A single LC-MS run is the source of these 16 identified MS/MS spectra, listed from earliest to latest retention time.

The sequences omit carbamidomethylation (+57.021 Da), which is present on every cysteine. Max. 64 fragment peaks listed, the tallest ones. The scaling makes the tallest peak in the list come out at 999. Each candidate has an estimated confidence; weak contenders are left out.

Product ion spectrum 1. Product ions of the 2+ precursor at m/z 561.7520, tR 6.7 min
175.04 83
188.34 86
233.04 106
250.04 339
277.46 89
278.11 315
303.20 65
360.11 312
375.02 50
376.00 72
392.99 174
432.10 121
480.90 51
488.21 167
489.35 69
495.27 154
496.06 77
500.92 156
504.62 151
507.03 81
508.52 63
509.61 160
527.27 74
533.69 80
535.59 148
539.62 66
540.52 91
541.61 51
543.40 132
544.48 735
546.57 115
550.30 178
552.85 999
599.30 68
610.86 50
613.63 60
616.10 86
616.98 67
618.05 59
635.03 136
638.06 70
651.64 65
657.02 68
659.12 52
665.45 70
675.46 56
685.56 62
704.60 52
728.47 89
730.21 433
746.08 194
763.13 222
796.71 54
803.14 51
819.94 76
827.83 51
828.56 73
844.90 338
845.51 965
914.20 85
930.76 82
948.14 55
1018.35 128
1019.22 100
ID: NYDNQQGQR, probability 0.99
Mods: none
Identified fragments:
y(1): 175.04
y(2): 303.20
y(3): 360.11
y(4): 488.21
y(5): 616.10
y(6): 730.21
y(7): 845.51
y(8)(2+): 504.62
b(2): 278.11
b(3): 392.99
b(4): 507.03
b(5): 635.03
b(6): 763.13
b(8): 948.14
y(5)-NH3: 599.30
b(3)-H2O: 375.02
b(3)-NH3: 376.00
b(6)-NH3: 746.08
b(7)-NH3: 803.14
a(2): 250.04
p-H2O(2+): 552.85
y(4)+i: 489.35

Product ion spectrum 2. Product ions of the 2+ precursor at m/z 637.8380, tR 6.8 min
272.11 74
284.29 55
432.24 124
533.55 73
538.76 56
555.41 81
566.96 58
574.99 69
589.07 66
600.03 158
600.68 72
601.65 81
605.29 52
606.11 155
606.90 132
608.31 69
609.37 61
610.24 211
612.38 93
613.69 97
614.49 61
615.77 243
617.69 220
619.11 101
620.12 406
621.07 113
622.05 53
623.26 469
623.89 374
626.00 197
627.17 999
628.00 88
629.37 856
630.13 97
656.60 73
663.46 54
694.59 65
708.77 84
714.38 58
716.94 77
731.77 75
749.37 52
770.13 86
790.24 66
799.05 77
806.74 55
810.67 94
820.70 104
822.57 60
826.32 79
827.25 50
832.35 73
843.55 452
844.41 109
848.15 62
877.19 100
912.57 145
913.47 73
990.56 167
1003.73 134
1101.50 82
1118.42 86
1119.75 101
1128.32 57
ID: RKISGTAECPR, probability 0.99
Mods: only the fixed ones
Identified fragments:
y(2): 272.11
y(3): 432.24
y(9): 990.56
b(7): 714.38
b(8): 843.55
b(8)+i: 844.41

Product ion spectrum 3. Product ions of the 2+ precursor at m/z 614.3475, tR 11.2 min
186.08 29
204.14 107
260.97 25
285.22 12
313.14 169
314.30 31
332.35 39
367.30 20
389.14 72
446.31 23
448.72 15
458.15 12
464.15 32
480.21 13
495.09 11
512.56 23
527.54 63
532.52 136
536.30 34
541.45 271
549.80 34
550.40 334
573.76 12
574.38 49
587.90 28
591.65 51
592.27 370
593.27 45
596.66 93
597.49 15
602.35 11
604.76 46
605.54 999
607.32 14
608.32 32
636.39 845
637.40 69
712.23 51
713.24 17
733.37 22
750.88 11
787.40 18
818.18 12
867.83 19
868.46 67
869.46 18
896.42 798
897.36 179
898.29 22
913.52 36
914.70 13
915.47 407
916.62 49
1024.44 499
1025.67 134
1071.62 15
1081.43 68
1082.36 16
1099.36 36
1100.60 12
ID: GVRPPEPYKGK, probability 0.99
Mods: none
Identified fragments:
y(2): 204.14
y(3): 332.35
y(5): 592.27
y(8): 915.47
y(9)(2+): 536.30
b(3): 313.14
b(6): 636.39
b(7): 733.37
b(8): 896.42
b(9): 1024.44
b(10): 1081.43
b(10)(2+): 541.45
y(2)-H2O: 186.08
y(5)-H2O: 574.38
a(6): 608.32
a(8): 868.46
p-H2O(2+): 605.54
y(5)+i: 593.27
b(6)+i: 637.40
b(8)+i: 897.36
y(8)+i: 916.62
b(10)+i: 1082.36

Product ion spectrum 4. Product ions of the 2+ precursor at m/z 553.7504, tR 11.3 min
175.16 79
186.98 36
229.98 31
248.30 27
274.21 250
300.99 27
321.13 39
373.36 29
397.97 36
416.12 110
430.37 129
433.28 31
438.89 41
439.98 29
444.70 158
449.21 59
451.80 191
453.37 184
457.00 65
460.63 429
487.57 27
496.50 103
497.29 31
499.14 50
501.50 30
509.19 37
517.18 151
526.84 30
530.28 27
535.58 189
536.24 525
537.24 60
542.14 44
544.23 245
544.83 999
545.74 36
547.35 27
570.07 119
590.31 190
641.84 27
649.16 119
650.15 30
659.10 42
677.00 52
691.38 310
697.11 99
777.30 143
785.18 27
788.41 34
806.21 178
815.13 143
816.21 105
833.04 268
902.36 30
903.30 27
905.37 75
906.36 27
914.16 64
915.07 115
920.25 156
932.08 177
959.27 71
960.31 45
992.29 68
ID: DANDTCGVVR, probability 0.99
Mods: only the fixed ones
Identified fragments:
y(1): 175.16
y(2): 274.21
y(3): 373.36
y(4): 430.37
y(5): 590.31
y(6): 691.38
y(7): 806.21
y(8): 920.25
y(8)(2+): 460.63
y(9)(2+): 496.50
b(2): 186.98
b(3): 300.99
b(4): 416.12
b(5): 517.18
y(7)-H2O: 788.41
y(8)-H2O: 902.36
y(8)-H2O(2+): 451.80
b(4)-H2O: 397.97
b(5)-H2O: 499.14
b(6)-H2O: 659.10
a(6): 649.16
p-H2O(2+): 544.83

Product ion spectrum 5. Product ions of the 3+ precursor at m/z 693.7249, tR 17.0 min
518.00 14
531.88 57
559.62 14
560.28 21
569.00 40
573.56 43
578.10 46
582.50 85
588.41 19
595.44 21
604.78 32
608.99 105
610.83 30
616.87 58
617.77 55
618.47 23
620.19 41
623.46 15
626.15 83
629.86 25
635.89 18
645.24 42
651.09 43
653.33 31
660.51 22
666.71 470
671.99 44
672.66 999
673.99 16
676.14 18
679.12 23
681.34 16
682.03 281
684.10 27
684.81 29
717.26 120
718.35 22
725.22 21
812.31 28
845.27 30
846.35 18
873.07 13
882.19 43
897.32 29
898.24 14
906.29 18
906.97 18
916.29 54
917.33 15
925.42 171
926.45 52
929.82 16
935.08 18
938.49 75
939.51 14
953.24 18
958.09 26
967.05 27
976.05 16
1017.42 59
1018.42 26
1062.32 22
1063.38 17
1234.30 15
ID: AANRVNVSIHTAKPGM(+15.99)VIGK, probability 0.99
Mods: oxidation on M16
Identified fragments:
y(6): 620.19
y(7): 717.26
y(8): 845.27
y(10): 1017.42
b(6): 626.15
b(7): 725.22
b(8): 812.31
b(9): 925.42
b(13)(2+): 682.03
b(18)(2+): 938.49
b(19)(2+): 967.05
b(13)-H2O(2+): 672.66
b(11)(2+) or b(17)-H2O(3+): 582.50
y(7)+i: 718.35
y(8)+i: 846.35
b(9)+i: 926.45
y(10)+i: 1018.42

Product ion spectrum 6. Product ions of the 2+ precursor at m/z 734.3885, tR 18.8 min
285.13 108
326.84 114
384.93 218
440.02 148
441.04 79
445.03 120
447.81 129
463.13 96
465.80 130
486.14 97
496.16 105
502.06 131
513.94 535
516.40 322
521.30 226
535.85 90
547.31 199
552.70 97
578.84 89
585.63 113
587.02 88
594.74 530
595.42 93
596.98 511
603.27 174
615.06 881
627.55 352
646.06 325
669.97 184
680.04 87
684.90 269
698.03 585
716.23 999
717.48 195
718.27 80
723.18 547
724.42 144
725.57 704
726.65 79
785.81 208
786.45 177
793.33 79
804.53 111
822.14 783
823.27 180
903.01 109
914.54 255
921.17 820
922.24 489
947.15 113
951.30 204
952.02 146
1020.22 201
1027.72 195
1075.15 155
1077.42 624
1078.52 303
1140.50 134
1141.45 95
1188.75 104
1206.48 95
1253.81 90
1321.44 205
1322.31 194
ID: VYQGVVVSDKMDK, probability 0.99
Mods: none
Identified fragments:
y(4): 521.30
y(6): 723.18
y(7): 822.14
y(8): 921.17
y(9): 1020.22
y(10): 1077.42
y(11)(2+): 603.27
y(12)(2+): 684.90
b(4): 447.81
b(5): 547.31
b(6): 646.06
b(9): 947.15
b(11): 1206.48
b(12): 1321.44
p-H2O(2+): 725.57
y(7)+i: 823.27
y(8)+i: 922.24
y(10)+i: 1078.52
b(12)+i: 1322.31

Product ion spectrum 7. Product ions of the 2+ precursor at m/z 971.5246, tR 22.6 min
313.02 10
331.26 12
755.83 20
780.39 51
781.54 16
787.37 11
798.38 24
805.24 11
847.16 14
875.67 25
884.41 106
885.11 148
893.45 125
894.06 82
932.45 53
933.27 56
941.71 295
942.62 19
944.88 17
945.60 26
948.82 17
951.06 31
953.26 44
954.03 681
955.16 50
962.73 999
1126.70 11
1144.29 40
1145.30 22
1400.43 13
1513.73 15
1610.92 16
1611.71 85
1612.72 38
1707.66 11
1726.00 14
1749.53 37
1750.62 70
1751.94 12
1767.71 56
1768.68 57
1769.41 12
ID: VGGSNYQVPIEVRPDRR, probability 0.90
Mods: none
Identified fragments:
y(6): 798.38
y(15)(2+): 893.45
b(8): 805.24
b(11): 1144.29
b(15): 1611.71
y(6)-H2O: 780.39
b(16)-NH3: 1750.62
p-H2O(2+): 962.73
y(6)-H2O+i: 781.54
b(11)+i: 1145.30
b(15)+i: 1612.72

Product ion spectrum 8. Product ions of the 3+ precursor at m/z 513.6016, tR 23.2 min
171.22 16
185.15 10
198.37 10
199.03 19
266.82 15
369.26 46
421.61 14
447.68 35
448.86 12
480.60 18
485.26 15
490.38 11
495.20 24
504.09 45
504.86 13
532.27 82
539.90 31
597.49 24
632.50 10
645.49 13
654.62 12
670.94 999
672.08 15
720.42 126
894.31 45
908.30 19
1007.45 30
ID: VVFDRGGYLYHGR, probability 0.99
Mods: none
Identified fragments:
y(3): 369.26
y(4): 532.27
y(9)(2+): 539.90
y(10)(2+): 597.49
y(11)(2+): 670.94
y(12)(2+): 720.42
b(8): 894.31
b(9): 1007.45
b(9)(2+): 504.09
b(9)-H2O(2+): 495.20

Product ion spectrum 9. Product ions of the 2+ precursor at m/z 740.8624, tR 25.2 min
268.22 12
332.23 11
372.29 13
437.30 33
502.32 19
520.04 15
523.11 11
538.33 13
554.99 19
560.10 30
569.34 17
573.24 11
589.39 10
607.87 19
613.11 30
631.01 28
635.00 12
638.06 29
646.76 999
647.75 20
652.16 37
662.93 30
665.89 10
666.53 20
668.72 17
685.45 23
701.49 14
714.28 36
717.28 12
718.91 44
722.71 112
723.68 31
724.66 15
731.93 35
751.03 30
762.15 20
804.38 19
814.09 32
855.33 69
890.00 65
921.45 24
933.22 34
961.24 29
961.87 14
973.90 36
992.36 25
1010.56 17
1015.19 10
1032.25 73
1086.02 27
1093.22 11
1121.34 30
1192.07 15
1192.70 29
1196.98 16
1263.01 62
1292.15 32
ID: STPYAAQMAAEAAAK, probability 0.99
Mods: none
Identified fragments:
y(6): 560.10
y(7): 631.01
y(9): 890.00
y(10): 961.24
y(11): 1032.25
y(13)(2+): 646.76
b(7): 718.91
b(10): 992.36
b(11): 1121.34
y(7)-H2O: 613.11

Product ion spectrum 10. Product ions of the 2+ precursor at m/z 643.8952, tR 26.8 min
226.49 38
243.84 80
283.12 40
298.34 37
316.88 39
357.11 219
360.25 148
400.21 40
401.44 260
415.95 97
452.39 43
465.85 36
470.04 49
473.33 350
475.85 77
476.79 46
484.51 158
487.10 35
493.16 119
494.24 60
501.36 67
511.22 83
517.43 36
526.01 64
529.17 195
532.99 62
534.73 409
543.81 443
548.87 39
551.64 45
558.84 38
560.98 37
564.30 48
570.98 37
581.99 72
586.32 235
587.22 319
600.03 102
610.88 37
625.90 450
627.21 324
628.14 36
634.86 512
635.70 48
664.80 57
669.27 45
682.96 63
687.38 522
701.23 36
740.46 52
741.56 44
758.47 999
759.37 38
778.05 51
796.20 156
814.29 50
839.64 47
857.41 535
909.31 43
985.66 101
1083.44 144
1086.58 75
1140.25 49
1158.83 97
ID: LSTQVATILRGK, probability 0.99
Mods: none
Identified fragments:
y(3): 360.25
y(4): 473.33
y(5): 586.32
y(6): 687.38
y(7): 758.47
y(8): 857.41
y(9): 985.66
y(9)(2+): 493.16
y(10): 1086.58
y(10)(2+): 543.81
y(11)(2+): 587.22
b(5): 529.17
b(6): 600.03
b(7): 701.23
b(8): 814.29
b(10): 1083.44
y(6)-H2O: 669.27
y(7)-H2O: 740.46
y(9)-H2O(2+): 484.51
b(5)-H2O: 511.22
b(8)-H2O: 796.20
a(5): 501.36
p-H2O(2+): 634.86
y(7)+i: 759.37

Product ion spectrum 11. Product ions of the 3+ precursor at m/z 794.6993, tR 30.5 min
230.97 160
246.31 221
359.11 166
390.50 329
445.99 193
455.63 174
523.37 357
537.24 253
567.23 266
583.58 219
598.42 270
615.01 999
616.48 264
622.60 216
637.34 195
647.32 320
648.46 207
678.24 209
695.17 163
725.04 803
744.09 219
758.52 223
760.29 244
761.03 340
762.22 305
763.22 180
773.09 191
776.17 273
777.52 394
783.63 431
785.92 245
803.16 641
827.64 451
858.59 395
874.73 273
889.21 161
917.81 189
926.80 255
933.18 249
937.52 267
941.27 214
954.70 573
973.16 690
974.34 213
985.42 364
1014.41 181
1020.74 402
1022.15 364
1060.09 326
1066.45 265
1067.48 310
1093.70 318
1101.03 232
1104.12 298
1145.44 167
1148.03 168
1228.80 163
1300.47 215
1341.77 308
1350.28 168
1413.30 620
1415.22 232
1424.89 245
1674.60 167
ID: LIDQEGFTQEQCAEQMDIAR, probability 0.90
Mods: only the fixed ones
Identified fragments:
y(2): 246.31
y(3): 359.11
y(9): 1093.70
y(17)(2+): 1020.74
b(7): 803.16
b(12)(2+): 725.04
b(13)(2+): 761.03
b(15)(2+): 889.21
b(16)(2+): 954.70
b(9)-H2O: 1014.41
b(18)-H2O(2+): 1060.09

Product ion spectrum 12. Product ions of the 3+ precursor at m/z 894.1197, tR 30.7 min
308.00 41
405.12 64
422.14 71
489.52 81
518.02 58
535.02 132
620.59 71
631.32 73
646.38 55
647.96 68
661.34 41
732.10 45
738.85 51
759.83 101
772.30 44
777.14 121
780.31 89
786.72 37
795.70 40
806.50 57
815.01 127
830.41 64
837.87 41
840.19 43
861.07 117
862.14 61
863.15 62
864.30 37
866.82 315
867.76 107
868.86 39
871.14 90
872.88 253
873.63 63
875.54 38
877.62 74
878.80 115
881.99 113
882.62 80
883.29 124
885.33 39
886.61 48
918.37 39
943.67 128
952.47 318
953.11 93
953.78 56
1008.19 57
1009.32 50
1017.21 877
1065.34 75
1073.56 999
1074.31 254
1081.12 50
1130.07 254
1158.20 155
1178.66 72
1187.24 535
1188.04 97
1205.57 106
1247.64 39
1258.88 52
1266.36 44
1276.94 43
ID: CM(+15.99)NLLEEPTSGKVIFEGQEINKK, probability 0.90
Mods: oxidation on M2
Identified fragments:
y(5): 631.32
y(10): 1205.57
y(17)(2+): 952.47
y(18)(2+): 1017.21
y(19)(2+): 1073.56
y(20)(2+): 1130.07
y(21)(2+): 1187.24
b(2): 308.00
b(3): 422.14
b(4): 535.02
b(6): 777.14
y(16)-H2O(2+): 878.80
y(17)-H2O(2+): 943.67
b(4)-NH3: 518.02
y(14)-NH3(2+) or y(14)-H2O(2+): 780.31

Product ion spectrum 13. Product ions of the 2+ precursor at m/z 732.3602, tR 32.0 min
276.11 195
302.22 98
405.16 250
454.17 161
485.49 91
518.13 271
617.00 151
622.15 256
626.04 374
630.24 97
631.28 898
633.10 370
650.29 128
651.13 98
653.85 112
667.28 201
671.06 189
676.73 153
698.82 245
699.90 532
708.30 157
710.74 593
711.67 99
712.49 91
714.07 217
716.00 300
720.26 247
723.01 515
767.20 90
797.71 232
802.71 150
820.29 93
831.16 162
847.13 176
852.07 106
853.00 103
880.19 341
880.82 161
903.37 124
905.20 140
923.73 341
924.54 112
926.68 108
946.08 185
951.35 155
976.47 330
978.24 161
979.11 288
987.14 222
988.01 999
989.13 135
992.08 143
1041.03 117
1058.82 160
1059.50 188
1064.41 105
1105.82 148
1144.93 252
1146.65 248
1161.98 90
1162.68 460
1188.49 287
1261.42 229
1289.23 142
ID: MAVGEELTDIETR, probability 0.99
Mods: none
Identified fragments:
y(2): 276.11
y(3): 405.16
y(4): 518.13
y(5): 633.10
y(8): 976.47
y(10): 1162.68
y(11): 1261.42
y(11)(2+): 631.28
b(3): 302.22
b(8): 831.16
b(10): 1059.50
b(11): 1188.49
p-H2O(2+): 723.01

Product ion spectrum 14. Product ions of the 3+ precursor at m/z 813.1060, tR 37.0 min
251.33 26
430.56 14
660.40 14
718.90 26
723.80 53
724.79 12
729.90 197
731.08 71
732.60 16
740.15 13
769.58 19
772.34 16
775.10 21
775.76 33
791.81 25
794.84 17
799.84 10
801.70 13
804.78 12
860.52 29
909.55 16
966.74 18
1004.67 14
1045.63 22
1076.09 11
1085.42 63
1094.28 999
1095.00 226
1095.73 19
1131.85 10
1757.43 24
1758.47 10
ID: IHPGTNVGIGGDDTLFAKVDGVVR, probability 0.90
Mods: none
Identified fragments:
y(15)(2+): 775.10
y(21)(2+): 1045.63
y(22)(2+): 1094.28
y(22)(3+): 729.90
y(23)(3+): 775.76
b(2): 251.33

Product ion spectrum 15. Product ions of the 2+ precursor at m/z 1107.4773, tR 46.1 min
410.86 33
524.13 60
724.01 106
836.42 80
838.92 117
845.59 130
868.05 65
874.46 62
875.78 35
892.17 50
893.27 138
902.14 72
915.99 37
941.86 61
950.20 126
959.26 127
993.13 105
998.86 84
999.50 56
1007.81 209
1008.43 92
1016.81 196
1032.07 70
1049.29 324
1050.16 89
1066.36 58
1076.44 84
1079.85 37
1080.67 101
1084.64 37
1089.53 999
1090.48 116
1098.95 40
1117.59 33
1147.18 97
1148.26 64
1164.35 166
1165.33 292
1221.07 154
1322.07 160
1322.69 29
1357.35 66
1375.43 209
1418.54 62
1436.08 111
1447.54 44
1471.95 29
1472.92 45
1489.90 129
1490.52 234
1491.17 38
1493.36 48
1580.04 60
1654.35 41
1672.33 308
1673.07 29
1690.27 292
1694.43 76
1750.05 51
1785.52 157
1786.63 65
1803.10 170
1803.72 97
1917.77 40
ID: M(+15.99)GGSGNGGSGNTGDPLDSILNDY, probability 0.99
Mods: oxidation on M1
Identified fragments:
y(3): 410.86
y(4): 524.13
y(6): 724.01
y(7): 838.92
y(9): 1049.29
y(10): 1164.35
y(11): 1221.07
y(14): 1493.36
y(17): 1694.43
b(11): 892.17
b(12): 993.13
b(14): 1165.33
b(16): 1375.43
b(17): 1490.52
b(19): 1690.27
b(20): 1803.72
b(21): 1917.77
y(13)-H2O: 1418.54
b(13)-H2O: 1032.07
b(14)-H2O: 1147.18
b(16)-H2O: 1357.35
b(19)-H2O: 1672.33
b(20)-H2O: 1785.52

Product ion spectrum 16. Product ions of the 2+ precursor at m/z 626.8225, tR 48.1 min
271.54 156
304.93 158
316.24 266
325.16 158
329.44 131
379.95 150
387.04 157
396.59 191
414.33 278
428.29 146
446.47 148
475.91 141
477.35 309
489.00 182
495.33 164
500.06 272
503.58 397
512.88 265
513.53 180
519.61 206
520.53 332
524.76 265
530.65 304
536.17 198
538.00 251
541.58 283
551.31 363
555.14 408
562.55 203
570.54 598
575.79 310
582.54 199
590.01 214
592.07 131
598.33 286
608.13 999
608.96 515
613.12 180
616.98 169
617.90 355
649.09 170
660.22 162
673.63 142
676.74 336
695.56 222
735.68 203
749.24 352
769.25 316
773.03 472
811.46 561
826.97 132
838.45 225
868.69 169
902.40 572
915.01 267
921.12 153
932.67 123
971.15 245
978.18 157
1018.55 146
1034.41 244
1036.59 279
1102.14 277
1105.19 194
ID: IMALM(+15.99)PFTLAE, probability 0.85; else something else, probability 0.15
Mods: oxidation on M5
Identified fragments:
b(3): 316.24
b(9): 1034.41
p-H2O(2+): 617.90

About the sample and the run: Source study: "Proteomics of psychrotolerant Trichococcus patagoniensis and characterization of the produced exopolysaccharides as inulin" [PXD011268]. The sample analysed here came from Trichococcus patagoniensis. The study examines cold adaptation in the psychrotolerant bacterium Trichococcus patagoniensis, which grows best at 30 °C but can grow below 0 °C and produces exopolysaccharide in the cold. Proteomes of cells grown at 0 °C and 30 °C were compared in quadruplicate cultures. Each sample was split into 4 gel slices, and the exopolysaccharide was characterised. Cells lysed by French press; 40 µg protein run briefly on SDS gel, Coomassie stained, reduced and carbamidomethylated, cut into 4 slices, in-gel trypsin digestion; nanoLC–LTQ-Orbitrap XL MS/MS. Sample details: strain: DSM 18806T; material: cells; treatment: growth at 0 °C; extract: French press lysate, in-gel tryptic digest; fraction: gel slice d. The digest was prepared with trypsin. Fragmentation technique: CID. Expect fragment mass errors of up to 0.5 m/z.